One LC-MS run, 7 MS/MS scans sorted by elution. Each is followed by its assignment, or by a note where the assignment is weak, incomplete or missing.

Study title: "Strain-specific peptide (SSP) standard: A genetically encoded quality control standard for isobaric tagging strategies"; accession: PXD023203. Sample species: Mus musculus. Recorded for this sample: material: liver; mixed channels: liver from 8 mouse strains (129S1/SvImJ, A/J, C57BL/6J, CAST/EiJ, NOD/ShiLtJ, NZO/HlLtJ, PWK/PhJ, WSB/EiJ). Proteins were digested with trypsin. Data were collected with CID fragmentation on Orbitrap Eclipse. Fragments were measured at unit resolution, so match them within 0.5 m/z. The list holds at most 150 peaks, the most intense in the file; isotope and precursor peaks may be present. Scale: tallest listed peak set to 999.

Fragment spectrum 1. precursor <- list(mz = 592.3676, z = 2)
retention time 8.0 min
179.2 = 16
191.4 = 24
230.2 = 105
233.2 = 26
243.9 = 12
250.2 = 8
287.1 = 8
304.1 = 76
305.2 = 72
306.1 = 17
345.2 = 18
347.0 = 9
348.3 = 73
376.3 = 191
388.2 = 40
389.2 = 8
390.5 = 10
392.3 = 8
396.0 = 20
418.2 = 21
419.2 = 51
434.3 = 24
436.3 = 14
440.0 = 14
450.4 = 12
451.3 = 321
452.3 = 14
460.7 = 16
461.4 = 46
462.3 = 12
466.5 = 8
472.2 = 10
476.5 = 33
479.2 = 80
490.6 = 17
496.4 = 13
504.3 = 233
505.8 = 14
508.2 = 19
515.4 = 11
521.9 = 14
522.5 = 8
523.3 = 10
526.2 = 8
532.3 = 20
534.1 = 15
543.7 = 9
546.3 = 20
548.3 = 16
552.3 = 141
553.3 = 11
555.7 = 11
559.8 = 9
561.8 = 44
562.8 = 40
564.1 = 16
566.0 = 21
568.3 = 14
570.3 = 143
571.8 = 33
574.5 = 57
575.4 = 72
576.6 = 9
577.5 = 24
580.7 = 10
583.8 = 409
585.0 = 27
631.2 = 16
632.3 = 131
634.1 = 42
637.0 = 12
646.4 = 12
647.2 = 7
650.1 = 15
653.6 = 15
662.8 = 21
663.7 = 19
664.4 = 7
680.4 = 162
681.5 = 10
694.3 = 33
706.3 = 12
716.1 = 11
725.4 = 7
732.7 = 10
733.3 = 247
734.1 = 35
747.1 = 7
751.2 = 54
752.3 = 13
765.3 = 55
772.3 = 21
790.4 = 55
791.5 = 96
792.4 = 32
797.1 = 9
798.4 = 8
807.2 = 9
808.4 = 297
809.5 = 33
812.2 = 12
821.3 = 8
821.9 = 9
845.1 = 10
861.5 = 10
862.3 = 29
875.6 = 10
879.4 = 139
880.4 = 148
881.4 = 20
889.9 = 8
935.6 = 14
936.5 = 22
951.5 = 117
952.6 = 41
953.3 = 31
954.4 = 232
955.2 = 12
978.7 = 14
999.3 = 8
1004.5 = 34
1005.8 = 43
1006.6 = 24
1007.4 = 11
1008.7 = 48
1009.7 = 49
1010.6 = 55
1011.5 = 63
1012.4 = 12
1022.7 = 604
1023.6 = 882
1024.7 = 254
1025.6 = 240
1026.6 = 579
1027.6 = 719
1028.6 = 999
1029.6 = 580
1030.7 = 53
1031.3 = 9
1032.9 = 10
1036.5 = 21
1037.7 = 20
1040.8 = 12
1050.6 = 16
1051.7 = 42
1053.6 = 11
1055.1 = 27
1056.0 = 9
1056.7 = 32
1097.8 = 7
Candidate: unidentified

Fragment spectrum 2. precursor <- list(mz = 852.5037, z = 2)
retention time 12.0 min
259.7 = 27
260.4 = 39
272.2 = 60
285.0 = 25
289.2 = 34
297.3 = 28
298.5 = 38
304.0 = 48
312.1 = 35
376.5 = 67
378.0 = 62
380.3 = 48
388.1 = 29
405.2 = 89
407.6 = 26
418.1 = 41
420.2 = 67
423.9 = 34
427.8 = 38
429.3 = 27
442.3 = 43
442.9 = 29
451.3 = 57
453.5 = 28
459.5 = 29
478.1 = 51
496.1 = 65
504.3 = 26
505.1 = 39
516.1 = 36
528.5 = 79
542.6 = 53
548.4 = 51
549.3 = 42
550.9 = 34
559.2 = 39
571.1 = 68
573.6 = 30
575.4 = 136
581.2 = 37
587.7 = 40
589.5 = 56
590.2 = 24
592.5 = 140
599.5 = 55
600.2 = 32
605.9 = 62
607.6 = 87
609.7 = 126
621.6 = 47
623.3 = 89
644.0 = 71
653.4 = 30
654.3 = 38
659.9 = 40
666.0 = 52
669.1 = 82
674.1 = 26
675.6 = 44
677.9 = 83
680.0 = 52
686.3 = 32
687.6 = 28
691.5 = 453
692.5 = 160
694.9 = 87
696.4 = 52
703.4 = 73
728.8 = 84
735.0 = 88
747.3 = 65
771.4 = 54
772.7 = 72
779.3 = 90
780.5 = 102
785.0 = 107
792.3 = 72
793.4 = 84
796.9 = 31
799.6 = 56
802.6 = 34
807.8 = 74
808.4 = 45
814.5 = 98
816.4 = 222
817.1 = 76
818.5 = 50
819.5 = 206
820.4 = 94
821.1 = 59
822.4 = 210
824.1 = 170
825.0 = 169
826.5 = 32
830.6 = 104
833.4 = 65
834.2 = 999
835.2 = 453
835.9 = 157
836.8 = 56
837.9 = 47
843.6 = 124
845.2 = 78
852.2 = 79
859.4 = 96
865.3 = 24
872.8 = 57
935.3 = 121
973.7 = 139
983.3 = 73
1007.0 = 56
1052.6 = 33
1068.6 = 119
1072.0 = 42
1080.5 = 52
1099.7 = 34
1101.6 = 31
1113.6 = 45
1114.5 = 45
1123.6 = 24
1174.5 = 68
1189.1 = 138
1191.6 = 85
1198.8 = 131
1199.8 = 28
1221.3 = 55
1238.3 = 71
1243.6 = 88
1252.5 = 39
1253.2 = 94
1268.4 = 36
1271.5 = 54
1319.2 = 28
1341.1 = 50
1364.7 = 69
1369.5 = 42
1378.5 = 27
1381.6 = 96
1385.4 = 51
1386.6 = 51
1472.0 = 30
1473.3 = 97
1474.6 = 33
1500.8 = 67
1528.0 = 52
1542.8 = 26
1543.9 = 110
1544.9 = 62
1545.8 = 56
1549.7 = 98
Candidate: unidentified

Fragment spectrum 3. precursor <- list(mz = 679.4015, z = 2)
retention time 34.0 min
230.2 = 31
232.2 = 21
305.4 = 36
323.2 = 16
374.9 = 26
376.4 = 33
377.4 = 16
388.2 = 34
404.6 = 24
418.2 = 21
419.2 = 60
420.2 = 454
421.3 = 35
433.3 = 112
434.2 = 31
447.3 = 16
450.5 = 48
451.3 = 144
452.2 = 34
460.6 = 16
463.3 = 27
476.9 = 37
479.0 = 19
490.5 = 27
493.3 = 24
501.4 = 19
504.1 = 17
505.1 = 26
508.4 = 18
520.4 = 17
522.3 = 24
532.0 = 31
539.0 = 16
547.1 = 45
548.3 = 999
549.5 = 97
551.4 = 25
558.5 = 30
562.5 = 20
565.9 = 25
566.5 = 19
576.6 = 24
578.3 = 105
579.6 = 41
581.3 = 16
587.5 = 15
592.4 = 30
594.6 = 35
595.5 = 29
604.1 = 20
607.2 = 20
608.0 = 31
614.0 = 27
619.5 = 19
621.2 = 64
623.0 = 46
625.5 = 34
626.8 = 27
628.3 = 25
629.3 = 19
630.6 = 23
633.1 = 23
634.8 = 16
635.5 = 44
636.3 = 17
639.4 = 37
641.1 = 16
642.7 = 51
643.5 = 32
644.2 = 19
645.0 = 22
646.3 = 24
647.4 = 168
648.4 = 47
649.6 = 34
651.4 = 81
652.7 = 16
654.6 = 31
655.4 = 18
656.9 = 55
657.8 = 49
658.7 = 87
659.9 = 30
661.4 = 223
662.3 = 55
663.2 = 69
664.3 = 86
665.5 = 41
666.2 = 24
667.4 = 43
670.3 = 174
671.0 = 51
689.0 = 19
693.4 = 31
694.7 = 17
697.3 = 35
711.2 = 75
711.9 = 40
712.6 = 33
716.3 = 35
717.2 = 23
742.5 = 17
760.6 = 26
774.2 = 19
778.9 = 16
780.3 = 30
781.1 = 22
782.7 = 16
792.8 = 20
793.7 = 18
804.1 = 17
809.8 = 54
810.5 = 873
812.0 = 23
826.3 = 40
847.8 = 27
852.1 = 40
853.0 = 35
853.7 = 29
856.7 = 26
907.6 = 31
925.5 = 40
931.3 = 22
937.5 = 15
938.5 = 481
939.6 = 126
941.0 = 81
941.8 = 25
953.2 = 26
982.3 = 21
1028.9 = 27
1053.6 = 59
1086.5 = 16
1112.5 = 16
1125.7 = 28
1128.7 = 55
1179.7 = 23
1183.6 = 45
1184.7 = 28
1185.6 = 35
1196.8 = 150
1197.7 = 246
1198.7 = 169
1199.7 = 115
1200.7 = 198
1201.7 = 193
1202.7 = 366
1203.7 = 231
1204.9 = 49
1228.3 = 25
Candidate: (tmtpro)-AGVYPDK(tmtpro), 0.40 / (tmtpro)-AGVYDPK(tmtpro), 0.10
Two adjacent residues could be the other way round.
Peak labels for the first candidate: 548.3 (y(2)-H2O), 670.3 (precursor-H2O²⁺), 451.3 (y(1)), 433.3 (b(2)), 549.5 (y(2)-H2O 13C), 925.5 (y(5)), 452.2 (y(1) 13C), 376.4 (b(1)), 434.2 (b(2) 13C)

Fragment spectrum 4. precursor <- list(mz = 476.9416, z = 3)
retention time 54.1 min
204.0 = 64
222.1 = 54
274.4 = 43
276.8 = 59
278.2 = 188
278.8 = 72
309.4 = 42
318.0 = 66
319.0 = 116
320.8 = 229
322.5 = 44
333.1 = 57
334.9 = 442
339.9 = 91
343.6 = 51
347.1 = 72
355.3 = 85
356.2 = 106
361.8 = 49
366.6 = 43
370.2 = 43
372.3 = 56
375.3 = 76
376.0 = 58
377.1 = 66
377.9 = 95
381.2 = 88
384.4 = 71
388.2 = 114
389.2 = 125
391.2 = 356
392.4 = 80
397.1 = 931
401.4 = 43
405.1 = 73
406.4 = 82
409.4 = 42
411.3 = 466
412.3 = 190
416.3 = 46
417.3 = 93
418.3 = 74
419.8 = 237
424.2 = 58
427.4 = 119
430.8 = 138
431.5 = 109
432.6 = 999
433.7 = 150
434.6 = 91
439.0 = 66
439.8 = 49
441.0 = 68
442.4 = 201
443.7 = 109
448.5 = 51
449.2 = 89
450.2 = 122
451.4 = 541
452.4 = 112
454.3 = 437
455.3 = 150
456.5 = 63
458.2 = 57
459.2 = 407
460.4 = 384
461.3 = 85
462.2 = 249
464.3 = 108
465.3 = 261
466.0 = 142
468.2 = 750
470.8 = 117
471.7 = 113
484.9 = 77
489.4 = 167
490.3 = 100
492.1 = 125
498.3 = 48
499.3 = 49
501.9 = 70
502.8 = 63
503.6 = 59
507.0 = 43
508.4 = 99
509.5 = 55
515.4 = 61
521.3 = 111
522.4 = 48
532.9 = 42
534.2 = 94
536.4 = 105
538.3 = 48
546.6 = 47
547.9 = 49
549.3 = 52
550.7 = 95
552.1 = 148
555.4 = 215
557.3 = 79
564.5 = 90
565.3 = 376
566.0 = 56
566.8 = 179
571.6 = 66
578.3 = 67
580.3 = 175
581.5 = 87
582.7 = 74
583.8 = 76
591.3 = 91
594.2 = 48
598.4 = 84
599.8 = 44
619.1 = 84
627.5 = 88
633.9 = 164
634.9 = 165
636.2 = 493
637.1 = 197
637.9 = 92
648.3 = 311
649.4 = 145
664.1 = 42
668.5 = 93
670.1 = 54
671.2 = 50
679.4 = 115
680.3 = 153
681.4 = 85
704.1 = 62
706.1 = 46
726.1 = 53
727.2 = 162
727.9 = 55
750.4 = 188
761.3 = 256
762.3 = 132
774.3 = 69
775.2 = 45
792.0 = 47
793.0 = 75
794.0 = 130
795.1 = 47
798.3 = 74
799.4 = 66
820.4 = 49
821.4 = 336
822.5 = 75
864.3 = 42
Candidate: (tmtpro)-TAMANANK(tmtpro), 0.70
Peak labels: 432.6 (b(6)²⁺), 397.1 (b(5)²⁺), 451.4 (y(1)), 636.2 (y(3)), 411.3 (y(5)²⁺), 459.2 (b(2)-H2O), 565.3 (y(2)), 821.4 (y(5)), 637.1 (y(3) 13C), 750.4 (y(4)), 580.3 (a(3)), 679.4 (b(4)), 452.4 (y(1) 13C), 822.5 (y(5) 13C)

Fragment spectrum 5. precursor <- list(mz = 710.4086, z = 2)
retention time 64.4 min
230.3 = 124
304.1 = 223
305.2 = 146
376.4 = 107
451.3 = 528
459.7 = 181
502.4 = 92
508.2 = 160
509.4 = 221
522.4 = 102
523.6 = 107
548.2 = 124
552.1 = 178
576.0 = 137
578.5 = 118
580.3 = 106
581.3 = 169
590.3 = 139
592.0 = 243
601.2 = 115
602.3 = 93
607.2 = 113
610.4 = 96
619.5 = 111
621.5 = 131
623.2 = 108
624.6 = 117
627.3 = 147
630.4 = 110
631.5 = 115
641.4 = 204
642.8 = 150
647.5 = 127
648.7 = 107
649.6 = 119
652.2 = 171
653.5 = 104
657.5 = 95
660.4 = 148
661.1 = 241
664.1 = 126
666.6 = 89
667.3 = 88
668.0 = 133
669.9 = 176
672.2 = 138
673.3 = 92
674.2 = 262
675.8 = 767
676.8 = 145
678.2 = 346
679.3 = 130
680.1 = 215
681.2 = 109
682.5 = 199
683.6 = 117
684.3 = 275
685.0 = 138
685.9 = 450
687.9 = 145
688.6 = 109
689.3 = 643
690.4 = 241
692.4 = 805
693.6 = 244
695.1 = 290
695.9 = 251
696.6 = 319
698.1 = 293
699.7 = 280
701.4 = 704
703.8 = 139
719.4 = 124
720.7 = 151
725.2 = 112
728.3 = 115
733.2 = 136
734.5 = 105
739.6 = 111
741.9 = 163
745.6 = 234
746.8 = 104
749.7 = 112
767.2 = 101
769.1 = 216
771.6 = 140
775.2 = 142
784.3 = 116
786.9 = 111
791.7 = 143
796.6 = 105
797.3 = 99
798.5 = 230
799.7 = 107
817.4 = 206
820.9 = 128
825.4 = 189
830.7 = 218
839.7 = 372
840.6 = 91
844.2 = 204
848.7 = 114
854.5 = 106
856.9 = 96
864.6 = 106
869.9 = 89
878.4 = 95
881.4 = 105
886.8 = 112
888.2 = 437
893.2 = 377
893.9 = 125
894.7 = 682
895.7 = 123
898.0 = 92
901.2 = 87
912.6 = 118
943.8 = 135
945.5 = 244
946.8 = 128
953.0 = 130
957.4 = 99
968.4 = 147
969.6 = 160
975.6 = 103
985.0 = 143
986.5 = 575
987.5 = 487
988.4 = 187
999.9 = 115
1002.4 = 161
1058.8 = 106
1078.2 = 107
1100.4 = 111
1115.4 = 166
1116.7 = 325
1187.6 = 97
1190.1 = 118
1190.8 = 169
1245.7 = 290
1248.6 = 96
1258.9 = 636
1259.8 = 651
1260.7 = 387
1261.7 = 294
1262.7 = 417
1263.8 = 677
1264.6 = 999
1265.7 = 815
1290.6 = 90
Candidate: (tmtpro)-GLGSVVAVEER, 0.30
Peak labels: 701.4 (precursor-H2O²⁺), 888.2 (y(8)), 1116.7 (b(9)), 304.1 (y(2)), 817.4 (b(6)), 601.2 (b(4)-H2O)

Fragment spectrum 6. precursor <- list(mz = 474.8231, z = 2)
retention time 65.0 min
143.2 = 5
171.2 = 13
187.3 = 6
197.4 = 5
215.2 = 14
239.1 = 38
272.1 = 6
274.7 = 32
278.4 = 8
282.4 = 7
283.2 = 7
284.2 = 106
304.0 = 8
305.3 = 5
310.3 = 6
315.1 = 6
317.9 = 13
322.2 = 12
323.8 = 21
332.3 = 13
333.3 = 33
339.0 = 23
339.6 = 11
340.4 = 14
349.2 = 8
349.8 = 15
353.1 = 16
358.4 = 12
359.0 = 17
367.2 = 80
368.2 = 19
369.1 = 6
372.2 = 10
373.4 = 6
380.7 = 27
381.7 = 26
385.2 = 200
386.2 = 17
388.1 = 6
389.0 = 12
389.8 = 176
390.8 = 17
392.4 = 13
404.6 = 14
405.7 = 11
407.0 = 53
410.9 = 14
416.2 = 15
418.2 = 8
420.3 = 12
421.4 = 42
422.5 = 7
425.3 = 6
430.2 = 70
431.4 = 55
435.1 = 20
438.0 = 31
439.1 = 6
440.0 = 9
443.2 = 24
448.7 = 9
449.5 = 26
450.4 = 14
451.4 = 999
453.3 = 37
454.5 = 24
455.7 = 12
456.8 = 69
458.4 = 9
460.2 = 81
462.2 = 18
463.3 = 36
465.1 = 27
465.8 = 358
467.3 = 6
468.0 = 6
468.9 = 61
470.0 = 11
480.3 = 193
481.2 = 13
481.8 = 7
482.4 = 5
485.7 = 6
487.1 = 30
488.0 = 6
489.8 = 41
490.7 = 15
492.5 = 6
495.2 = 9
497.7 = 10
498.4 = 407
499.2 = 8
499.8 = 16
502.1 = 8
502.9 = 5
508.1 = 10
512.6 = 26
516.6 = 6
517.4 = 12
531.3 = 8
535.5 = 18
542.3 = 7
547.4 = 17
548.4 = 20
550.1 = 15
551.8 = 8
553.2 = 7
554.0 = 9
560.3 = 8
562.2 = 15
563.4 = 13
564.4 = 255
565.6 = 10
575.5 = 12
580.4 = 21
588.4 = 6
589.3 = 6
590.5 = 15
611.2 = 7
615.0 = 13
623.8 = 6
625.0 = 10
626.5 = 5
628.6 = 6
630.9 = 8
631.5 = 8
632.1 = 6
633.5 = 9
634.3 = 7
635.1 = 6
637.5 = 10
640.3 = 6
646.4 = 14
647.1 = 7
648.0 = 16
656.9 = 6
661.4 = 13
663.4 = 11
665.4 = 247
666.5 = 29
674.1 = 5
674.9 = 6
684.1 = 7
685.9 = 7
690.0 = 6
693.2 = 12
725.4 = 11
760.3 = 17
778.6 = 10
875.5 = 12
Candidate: none found

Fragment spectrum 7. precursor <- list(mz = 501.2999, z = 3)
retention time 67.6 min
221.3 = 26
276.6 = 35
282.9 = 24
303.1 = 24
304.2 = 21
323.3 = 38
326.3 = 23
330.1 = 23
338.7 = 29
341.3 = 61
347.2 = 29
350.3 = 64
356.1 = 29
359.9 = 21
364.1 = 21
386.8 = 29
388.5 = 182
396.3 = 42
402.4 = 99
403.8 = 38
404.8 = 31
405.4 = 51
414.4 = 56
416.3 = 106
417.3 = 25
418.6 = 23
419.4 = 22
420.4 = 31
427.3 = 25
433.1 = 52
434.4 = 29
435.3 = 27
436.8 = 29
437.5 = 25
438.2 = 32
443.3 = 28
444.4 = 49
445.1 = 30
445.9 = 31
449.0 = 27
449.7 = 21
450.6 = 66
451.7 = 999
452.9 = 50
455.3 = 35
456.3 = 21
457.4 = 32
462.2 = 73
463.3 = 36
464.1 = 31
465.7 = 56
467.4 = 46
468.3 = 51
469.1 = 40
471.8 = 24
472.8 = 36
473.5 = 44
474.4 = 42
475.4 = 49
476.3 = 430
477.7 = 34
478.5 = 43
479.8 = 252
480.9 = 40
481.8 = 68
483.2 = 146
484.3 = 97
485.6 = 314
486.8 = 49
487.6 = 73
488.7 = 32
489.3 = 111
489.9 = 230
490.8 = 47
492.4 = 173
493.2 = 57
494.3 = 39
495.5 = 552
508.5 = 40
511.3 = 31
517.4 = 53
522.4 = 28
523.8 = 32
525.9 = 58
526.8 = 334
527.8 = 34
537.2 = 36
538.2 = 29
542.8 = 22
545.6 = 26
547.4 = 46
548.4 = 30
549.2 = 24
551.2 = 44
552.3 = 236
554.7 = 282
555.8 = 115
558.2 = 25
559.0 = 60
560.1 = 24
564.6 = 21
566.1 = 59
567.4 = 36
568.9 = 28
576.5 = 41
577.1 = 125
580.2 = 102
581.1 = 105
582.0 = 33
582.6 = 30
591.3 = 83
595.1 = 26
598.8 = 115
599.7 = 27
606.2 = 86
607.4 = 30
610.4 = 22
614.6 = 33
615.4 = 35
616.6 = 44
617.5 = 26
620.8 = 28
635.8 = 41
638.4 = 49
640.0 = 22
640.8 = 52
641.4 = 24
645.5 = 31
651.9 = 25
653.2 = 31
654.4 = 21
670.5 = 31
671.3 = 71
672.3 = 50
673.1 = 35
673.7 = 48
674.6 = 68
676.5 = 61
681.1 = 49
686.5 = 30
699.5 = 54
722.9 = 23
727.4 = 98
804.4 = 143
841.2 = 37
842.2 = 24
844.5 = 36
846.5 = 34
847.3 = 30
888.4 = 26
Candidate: unidentified